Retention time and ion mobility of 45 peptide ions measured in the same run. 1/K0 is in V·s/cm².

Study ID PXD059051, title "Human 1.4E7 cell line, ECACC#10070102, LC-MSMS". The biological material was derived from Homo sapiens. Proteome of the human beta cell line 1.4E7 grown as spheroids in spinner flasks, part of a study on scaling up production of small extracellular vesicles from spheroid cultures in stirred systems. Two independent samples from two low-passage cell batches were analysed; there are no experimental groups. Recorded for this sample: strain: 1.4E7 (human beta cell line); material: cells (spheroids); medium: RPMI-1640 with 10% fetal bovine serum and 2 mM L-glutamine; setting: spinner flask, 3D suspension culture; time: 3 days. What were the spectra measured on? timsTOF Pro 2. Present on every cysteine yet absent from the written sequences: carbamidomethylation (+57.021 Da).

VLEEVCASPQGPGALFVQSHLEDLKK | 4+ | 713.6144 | 33.1 min | 0.942
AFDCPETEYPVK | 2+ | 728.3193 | 19.6 min | 0.982
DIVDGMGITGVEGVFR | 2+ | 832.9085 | 39.6 min | 1.049
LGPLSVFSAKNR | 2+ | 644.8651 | 26.4 min | 0.982
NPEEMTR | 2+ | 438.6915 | 6.1 min | 0.754
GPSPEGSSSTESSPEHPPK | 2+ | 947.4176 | 6.7 min | 1.132
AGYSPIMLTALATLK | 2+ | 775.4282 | 42.1 min | 1.106
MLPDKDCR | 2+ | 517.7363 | 6.2 min | 0.849
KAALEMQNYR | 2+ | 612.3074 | 11.5 min | 0.918
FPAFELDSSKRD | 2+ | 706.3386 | 25.0 min | 0.984
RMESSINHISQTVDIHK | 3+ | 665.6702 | 14.6 min | 0.909
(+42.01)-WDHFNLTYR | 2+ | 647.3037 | 25.2 min | 0.931
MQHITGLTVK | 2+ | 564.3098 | 14.5 min | 0.894
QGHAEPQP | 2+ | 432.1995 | 5.3 min | 0.767
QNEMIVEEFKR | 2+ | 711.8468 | 21.2 min | 1.016
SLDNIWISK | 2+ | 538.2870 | 29.4 min | 0.837
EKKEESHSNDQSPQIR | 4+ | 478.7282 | 4.7 min | 0.759
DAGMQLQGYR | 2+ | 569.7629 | 17.1 min | 0.844
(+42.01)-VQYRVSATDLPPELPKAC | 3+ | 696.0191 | 25.2 min | 0.936
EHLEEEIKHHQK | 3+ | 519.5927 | 6.4 min | 0.760
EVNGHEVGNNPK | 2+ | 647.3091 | 5.0 min | 0.901
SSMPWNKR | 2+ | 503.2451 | 10.9 min | 0.828
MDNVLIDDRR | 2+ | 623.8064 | 15.9 min | 0.932
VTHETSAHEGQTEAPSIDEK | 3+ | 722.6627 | 7.6 min | 0.896
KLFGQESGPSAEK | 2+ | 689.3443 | 10.3 min | 0.952
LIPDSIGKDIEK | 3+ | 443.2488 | 20.7 min | 0.768
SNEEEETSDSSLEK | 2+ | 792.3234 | 8.0 min | 0.996
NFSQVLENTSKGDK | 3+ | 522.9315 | 10.4 min | 0.808
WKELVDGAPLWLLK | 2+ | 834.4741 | 39.1 min | 1.094
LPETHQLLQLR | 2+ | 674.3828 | 23.7 min | 0.992
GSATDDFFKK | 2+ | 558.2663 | 15.1 min | 0.871
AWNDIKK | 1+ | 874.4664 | 8.7 min | 1.232
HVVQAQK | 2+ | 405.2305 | 6.7 min | 0.768
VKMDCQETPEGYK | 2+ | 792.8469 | 9.9 min | 1.034
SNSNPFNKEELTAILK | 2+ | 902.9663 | 31.6 min | 1.196
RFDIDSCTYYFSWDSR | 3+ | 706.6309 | 34.5 min | 0.955
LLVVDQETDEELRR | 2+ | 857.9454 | 21.7 min | 1.133
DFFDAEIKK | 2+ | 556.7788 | 23.5 min | 0.854
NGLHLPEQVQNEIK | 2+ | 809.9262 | 25.2 min | 1.049
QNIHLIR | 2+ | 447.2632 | 11.4 min | 0.805
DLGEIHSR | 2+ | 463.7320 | 8.9 min | 0.799
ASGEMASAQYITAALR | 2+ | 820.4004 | 32.5 min | 1.036
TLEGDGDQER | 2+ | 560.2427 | 5.9 min | 0.871
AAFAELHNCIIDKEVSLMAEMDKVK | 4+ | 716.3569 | 37.1 min | 0.941
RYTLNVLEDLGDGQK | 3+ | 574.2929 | 31.7 min | 0.846